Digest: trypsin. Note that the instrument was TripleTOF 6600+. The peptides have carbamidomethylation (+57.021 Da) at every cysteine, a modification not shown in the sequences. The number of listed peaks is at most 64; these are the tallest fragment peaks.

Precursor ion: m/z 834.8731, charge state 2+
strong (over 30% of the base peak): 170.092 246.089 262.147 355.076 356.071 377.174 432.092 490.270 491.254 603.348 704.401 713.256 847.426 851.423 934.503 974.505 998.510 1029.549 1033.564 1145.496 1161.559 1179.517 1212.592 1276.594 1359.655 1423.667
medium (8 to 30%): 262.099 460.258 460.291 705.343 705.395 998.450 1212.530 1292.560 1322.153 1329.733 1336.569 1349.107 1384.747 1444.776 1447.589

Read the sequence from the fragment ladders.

Converting the precursor at m/z 834.8731 (2+) to neutral mass gives 1667.732 Da.

With water plus a proton (19.018) as the starting point, the y ladder from the C-terminus reads:
y2 262.147: +243.129 = a gap (could be D + K, or R + S, in either order)
y3 377.174: +115.027 = D
y4 490.270: +113.096 = L/I
y5 603.348: +113.078 = L/I
y6 704.401: +101.053 = T
y7 851.423: +147.022 = M(+15.99)
y8 998.510: +147.087 = F
y9 1161.559: +163.049 = Y
y10 1276.594: +115.035 = D
y11 1423.667: +147.073 = F
What remains between the final y ion and the whole peptide (MH+)? 245.07 = a gap (could be M + N, in either order)

b ladder, starting at 1.007 for a proton, read from the N-terminus:
b2 246.089: +245.082 = a gap (could be M + N, in either order)
b(n) 1292.560: +1046.471 = a gap, not read here
Mass difference, last b ion to MH+ minus H2O: 358.17 = a gap, not read here

What the steps support is [245.082 Da]FDYFM[+15.9949]TLLD[243.129 Da]; they leave the rest open. L = Leu or Ile.

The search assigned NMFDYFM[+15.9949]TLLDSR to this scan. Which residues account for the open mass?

245.082 = NM (calculated 245.083)
243.129 = SR (calculated 243.133)
Peptide mass: 1667.732 Da (calculated).

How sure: 0.99
Matched peaks: 246.089 b2 | 262.147 y2 | 377.174 y3 | 490.270 y4 | 603.348 y5 | 704.401 y6 | 851.423 y7 | 934.503 y8-64 | 998.510 y8 | 1161.559 y9 | 1212.592 y10-64 | 1276.594 y10 | 1292.560 b10 | 1359.655 y11-64 | 1423.667 y11